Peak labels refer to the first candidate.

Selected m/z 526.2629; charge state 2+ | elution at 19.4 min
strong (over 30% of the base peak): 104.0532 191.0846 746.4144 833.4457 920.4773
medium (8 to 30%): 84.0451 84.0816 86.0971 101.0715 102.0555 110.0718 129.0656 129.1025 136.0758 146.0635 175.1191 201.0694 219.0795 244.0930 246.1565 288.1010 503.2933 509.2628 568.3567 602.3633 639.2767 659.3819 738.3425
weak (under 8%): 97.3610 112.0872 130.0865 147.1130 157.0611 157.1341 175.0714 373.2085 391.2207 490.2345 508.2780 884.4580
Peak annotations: y(1) +R at 175.12, y(4) +NTL at 503.29, y(5) +V at 602.36, y(6) +G at 659.38, y(7) +S at 746.41, y(8) +S at 833.45, y(9) +S at 920.48, b(2) +MS at 219.08, b(2)-H2O at 201.07, b(3)-H2O at 288.10, a(2) at 191.08, int(SS-H2O) at 157.06, int(SS) at 175.07, imm(L/I) at 86.10, imm(M) at 104.05, imm(R-NH3) at 112.09
Ranking:
1) MSSSGVNTLR, 0.99
Calculated monoisotopic mass: 1050.5128 Da | Share of listed intensity explained: 67% | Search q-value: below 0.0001 | From protein: Extracellular solute-binding protein, family 5 (Pden_0239, A1AYK9) | Species: Paracoccus denitrificans | Measured neutral mass: 1050.511 Da | Order not fixed by the main ion series: N7-L9

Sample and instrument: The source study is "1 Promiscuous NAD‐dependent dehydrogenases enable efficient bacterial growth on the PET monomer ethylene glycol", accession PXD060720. The sample was obtained from Paracoccus denitrificans SD1. The sample was digested using trypsin. Fragment spectra were generated by HCD and measured on Orbitrap Exploris 480.